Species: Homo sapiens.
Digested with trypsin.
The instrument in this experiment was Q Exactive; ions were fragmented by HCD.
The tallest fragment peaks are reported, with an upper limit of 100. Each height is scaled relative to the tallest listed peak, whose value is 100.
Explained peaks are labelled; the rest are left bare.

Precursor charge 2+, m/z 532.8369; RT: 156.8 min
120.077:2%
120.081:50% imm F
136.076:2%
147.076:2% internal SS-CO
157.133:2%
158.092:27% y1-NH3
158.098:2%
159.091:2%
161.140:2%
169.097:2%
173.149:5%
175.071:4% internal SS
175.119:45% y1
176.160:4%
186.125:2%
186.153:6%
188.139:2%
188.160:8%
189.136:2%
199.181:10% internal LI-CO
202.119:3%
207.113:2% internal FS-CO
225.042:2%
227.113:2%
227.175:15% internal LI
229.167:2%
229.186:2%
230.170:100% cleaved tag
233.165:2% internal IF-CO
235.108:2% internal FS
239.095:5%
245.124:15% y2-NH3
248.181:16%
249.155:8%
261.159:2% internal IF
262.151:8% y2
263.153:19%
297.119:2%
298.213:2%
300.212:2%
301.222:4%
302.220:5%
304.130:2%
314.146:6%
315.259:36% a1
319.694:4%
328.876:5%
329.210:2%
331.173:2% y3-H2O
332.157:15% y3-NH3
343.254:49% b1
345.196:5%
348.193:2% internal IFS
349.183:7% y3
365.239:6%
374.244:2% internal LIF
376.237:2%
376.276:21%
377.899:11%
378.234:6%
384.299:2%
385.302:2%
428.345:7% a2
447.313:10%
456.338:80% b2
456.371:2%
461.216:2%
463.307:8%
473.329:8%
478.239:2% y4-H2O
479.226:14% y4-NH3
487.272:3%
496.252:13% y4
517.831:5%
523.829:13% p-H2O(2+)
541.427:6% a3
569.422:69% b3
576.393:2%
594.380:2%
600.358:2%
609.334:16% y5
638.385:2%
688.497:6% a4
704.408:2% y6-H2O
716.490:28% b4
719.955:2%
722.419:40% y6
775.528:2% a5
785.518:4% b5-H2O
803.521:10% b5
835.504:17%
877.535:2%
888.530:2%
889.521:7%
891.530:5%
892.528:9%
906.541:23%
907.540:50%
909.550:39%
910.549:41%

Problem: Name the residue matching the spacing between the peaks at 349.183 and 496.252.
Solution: That is a gap of 147.069, so it matches phenylalanine (F) (residue mass 147.068).

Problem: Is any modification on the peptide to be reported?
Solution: Yes. Reportable: a TMT 6/10/11-plex tag on the N-terminus.

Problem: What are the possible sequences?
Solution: [TMT6plex]-ILIFSSR
Est. probability: 0.99